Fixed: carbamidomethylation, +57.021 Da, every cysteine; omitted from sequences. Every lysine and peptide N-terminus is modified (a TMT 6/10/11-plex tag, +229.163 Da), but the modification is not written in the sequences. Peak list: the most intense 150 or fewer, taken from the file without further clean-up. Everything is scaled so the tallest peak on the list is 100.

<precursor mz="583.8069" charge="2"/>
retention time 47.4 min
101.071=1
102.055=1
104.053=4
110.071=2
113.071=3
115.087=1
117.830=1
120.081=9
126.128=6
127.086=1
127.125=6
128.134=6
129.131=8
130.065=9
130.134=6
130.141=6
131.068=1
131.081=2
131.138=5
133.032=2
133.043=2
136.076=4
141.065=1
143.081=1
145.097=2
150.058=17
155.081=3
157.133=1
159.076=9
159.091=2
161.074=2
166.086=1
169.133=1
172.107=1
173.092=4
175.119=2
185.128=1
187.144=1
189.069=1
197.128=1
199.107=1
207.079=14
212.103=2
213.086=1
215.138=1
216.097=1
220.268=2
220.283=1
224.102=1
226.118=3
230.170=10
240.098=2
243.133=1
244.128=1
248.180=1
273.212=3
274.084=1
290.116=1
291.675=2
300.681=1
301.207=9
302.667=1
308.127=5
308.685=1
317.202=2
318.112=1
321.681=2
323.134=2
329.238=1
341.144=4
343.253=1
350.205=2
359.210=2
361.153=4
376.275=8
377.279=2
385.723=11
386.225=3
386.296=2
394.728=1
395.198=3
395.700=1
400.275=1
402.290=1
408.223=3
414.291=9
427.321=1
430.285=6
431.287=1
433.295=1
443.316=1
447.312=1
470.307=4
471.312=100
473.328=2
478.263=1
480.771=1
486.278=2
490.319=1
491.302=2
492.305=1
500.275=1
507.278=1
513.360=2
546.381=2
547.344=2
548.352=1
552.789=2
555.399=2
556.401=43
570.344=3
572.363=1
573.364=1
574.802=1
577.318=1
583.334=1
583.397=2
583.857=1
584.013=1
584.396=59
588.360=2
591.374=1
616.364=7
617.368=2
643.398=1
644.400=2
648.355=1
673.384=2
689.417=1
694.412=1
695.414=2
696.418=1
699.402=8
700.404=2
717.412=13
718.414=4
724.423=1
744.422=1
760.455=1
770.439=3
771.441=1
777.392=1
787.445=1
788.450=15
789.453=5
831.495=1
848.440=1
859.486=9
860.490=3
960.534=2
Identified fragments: y1 = 150.058, y2 = 207.079, y3 = 308.127, b1 = 317.202, b2 = 430.285, b3 = 616.364, b4 = 717.412, b5 = 788.450, b6 = 859.486, b7 = 960.534, y2-H2O = 189.069, y3-H2O = 290.116, y4-H2O = 361.153, b4-H2O = 699.402, b5-H2O = 770.439, a2 = 402.290, a4 = 689.417, a5 = 760.455, a6 = 831.495, precursor-H2O^2+ = 574.802, int(TAA-H2O) = 226.118, int(TAA) = 244.128, Imm-M = 104.053, Imm-W = 159.091, intact tag = 230.170, reporter = 126.128, reporter = 127.125, reporter = 128.134, reporter = 129.131, reporter = 130.134, reporter = 130.141, reporter = 131.138, b2 isotope = 431.287, b3 isotope = 617.368, b4-H2O isotope = 700.404, b4 isotope = 718.414, b5-H2O isotope = 771.441, b5 isotope = 789.453, b6 isotope = 860.490
Interpretation: SLWTAATGM, 0.99
Modified residues: only the fixed ones
Chemical formula: C49[13C]4H84N11[15N]O15S
Theoretical neutral mass: 1165.6004 Da
Backbone bonds with an ion: 8 of 8
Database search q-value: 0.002
Source protein: Flagellar basal-body rod protein FlgG (flgG, A0A6P1ZHV7)
Taxon: Oceanidesulfovibrio marinus
Observed mass: 1165.599 Da
Peptide ends: one end was not made by the enzyme

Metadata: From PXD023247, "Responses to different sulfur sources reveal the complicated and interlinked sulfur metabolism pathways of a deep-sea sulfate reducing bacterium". The sample was taken from Oceanidesulfovibrio marinus. Sample conditions: run type: fraction series; strain: CS1; material: cells. The sample was digested using trypsin. Fragment spectra were generated by HCD and measured on Q Exactive Plus.